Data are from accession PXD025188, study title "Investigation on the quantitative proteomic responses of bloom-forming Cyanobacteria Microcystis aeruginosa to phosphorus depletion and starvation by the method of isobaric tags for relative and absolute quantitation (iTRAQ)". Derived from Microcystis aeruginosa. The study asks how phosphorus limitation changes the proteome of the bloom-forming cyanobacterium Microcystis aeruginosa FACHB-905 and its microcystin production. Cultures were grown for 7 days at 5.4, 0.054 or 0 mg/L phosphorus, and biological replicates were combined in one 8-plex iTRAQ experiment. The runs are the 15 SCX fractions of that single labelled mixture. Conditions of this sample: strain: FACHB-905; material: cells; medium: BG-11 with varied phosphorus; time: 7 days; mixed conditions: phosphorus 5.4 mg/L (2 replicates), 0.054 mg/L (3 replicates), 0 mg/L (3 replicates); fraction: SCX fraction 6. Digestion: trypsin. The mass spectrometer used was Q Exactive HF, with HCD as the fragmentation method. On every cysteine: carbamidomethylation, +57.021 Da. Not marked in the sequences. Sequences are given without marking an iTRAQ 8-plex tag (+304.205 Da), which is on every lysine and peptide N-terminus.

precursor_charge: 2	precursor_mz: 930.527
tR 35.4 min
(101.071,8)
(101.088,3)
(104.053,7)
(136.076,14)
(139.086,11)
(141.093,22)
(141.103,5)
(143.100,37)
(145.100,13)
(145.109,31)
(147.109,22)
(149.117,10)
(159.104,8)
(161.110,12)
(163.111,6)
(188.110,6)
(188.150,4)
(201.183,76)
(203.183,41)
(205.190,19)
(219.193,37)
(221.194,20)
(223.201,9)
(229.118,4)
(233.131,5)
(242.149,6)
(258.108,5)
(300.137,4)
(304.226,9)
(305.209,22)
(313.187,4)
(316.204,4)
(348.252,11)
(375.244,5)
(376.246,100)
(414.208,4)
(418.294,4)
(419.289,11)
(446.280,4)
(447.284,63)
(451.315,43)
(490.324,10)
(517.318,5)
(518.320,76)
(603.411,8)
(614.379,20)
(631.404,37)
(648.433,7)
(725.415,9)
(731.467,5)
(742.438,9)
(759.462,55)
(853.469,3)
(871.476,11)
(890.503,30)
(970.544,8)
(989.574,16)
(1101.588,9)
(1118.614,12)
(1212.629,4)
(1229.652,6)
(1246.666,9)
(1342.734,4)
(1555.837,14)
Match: AAALQMVEQYK
Match confidence: very strong
Also possible: n/a
Modified residues: only the fixed ones
Molecular formula: C69[13C]14H138N20[15N]2O23S
Bond coverage: 10 of 10
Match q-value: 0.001
Measured neutral mass: 1859.039 Da
Order taken from the database: none
Fragment ions: immonium Q 101.071; immonium M 104.053; immonium Y 136.076; int(VE) 229.118; int(LQ) 242.149; int(EQ) 258.108; whole tag 305.209; int(ALQ) 313.187; a1 348.252; b1 376.246; a2 419.289; b2 447.284; y1 451.315; a3 490.324; b3 518.320; a4 603.411; y2 614.379; b4 631.404; y3-NH3 725.415; a5 731.467; y3 742.438; b5 759.462; y4-H2O 853.469; y4 871.476; b6 890.503; y5 970.544; b7 989.574; y6 1101.588; b8 1118.614; y7-NH3 1212.629; y7 1229.652; b9 1246.666; y8 1342.734